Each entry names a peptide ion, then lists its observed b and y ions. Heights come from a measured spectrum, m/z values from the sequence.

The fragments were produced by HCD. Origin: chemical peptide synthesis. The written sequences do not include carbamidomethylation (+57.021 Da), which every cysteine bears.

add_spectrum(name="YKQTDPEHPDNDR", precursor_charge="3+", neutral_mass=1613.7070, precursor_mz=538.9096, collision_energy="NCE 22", peak_list=[(175.119, 5, "y1"), (292.166, 35, "b2"), (308.638, 8, "y5++"), (377.167, 10, "y6++"), (404.189, 2, "y3"), (420.224, 8, "b3"), (490.215, 100, "y8++"), (500.230, 23, "b8++"), (521.272, 1, "b4"), (547.729, 7, "y9++"), (598.252, 30, "y10++"), (616.269, 26, "y5"), (636.299, 40, "b5"), (662.282, 91, "y11++"), (663.291, 15, "b11++"), (720.805, 7, "b12++"), (726.329, 3, "y12++"), (753.327, 2, "y6"), (862.394, 4, "b7"), (979.423, 1, "y8"), (999.453, 2, "b8")])

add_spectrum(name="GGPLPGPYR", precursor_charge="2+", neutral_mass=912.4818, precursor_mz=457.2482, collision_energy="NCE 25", peak_list=[(212.103, 32, "b3"), (295.158, 8, "y5++"), (325.187, 8, "b4"), (400.227, 5, "y7++"), (492.257, 4, "y4"), (589.309, 100, "y5"), (702.393, 3, "y6")])

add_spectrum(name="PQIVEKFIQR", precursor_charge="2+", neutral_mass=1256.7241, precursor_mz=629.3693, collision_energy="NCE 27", peak_list=[(226.119, 100, "b2"), (339.203, 50, "b3"), (438.271, 12, "b4"), (516.814, 25, "y8++"), (563.330, 25, "y4"), (580.843, 38, "y9++"), (691.425, 25, "y5"), (820.468, 50, "y6"), (919.536, 75, "y7"), (1032.620, 88, "y8")])

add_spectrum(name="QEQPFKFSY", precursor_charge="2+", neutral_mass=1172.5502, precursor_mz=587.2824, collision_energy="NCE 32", peak_list=[(182.081, 73, "y1"), (258.108, 58, "b2"), (269.113, 56, "y2"), (386.167, 30, "b3"), (394.703, 35, "y6++"), (416.182, 12, "y3"), (496.745, 7, "b8++"), (544.277, 52, "y4"), (630.288, 6, "b5"), (691.345, 19, "y5"), (758.383, 2, "b6"), (788.398, 100, "y6"), (905.452, 3, "b7"), (916.456, 4, "y7"), (992.484, 4, "b8"), (1045.499, 1, "y8")])

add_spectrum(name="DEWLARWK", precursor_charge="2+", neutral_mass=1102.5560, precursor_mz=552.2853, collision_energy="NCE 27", peak_list=[(147.113, 10, "y1"), (245.077, 32, "b2"), (333.192, 10, "y2"), (430.250, 100, "y6++"), (431.156, 46, "b3"), (489.293, 18, "y3"), (494.772, 41, "y7++"), (544.240, 9, "b4"), (560.330, 81, "y4"), (615.277, 1, "b5"), (673.414, 81, "y5"), (771.378, 18, "b6"), (859.494, 49, "y6"), (957.458, 12, "b7")])

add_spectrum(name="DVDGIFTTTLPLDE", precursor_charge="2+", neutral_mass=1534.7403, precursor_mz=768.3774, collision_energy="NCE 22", peak_list=[(148.060, 7, "y1"), (215.103, 2, "b2"), (263.087, 21, "y2"), (330.130, 2, "b3"), (376.171, 2, "y3"), (387.151, 9, "b4"), (473.224, 100, "y4"), (500.235, 13, "b5"), (586.308, 9, "y5"), (647.304, 6, "b6"), (687.356, 2, "y6"), (748.351, 7, "b7"), (788.404, 8, "y7"), (849.399, 3, "b8"), (889.451, 8, "y8"), (950.447, 4, "b9"), (1036.520, 12, "y9"), (1063.531, 9, "b10"), (1273.667, 2, "b12")])

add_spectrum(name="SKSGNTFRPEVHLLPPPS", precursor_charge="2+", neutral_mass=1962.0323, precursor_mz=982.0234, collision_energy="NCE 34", peak_list=[(203.103, 33, "y2"), (216.134, 2, "b2"), (300.155, 87, "y3"), (397.208, 100, "y4"), (510.292, 2, "y5"), (670.839, 22, "b12++"), (727.381, 12, "b13++"), (783.923, 9, "b14++"), (832.449, 3, "b15++"), (878.448, 4, "b8"), (1104.543, 6, "b10"), (1203.612, 4, "b11"), (1340.671, 6, "b12"), (1453.755, 11, "b13"), (1566.839, 34, "b14"), (1663.891, 1, "b15")])